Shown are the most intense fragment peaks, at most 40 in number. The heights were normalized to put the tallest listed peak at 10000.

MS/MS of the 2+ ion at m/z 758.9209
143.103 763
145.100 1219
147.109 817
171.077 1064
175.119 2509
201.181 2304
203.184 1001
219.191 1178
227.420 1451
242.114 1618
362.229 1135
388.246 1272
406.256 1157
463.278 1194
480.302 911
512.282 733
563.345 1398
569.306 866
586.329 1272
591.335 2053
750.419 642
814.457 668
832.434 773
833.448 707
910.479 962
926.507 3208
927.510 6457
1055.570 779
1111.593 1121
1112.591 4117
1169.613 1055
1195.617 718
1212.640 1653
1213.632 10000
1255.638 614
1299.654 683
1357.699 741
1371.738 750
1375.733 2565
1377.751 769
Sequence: [iTRAQ8plex]-TGQP[Oxidation]GAVGP[Oxidation]AGIR
Estimated probability: 70%
Runners-up: none
Neutral mass: 1515.827 Da
Assignments:
y1+ 175.119
int(P[Oxidation]GA) 242.114
b1+ 406.256
b2+ 463.278
y5-NH3+ 512.282
a3+ 563.345
y6-NH3+ 569.306
y6+ 586.329
b3+ 591.335
parent-NH3++ 750.419
b6+ 832.434
y10+ 926.507
y12+ 1111.593
b11-NH3+ 1212.640

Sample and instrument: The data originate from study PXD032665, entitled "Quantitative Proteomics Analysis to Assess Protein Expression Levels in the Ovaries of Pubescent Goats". The sample was prepared from Capra hircus. Conditions of this sample: strain: Anhui white goat; material: ovary; itraq mix: prepubertal and pubertal ovaries. Digestion: trypsin. The instrument in this experiment was Q Exactive HF.